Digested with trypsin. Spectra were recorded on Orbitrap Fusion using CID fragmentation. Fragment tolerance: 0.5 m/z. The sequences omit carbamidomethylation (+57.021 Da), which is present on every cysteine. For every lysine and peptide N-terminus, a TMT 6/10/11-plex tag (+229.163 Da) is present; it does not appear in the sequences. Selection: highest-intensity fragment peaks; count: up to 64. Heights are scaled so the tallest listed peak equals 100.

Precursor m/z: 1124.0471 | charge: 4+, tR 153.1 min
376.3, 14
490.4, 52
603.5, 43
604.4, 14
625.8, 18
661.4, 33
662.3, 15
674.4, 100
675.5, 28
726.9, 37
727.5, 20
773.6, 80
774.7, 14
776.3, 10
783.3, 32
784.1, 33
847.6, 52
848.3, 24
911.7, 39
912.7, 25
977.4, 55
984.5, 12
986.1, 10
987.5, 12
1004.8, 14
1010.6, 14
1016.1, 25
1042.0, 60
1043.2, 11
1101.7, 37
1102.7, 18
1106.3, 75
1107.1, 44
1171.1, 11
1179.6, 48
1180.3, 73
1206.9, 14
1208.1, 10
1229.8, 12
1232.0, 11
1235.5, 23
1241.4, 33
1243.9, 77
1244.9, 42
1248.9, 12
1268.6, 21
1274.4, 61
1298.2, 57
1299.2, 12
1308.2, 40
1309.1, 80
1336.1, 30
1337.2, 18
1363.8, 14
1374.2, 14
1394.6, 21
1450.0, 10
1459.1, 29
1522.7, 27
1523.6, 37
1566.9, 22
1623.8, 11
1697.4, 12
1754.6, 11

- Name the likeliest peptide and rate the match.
  - TTPAGDLVHEAMLQQMEEFQEGDQESNFNDVVALNK | 0.99

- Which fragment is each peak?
  376.3 -> y1, 490.4 -> y2, 603.5 -> y3, 674.4 -> y4, 773.6 -> y5, 987.5 -> y7, 1101.7 -> y8, 1248.9 -> y9, 1004.8 -> y16²⁺, 1206.9 -> y19²⁺, 1241.4 -> y30³⁺, 984.5 -> b8, 625.8 -> b10²⁺, 661.4 -> b11²⁺, 726.9 -> b12²⁺, 847.6 -> b14²⁺, 1106.3 -> b18²⁺, 1179.6 -> b19²⁺, 1243.9 -> b20²⁺, 1308.2 -> b21²⁺, 1394.6 -> b23²⁺, 1522.7 -> b25²⁺, 911.7 -> b15²⁺ or y14²⁺, 604.4 -> y3 13C, 675.5 -> y4 13C, 774.7 -> y5 13C, 1102.7 -> y8 13C

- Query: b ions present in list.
  b8, b10, b11, b12, b14, b18, b19, b20, b21, b23 and b25.

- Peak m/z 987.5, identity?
  m/z 987.5 is identified as y7, representing the last 7 residues (DVVALNK), charge 1+.

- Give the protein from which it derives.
  Splicing factor Cactin (PAPYR_9748, A0ABQ8UEU6), residues 470 to 505.

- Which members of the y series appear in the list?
  y1, y2, y3, y4, y5, y7, y8, y9, y16, y19 and y30.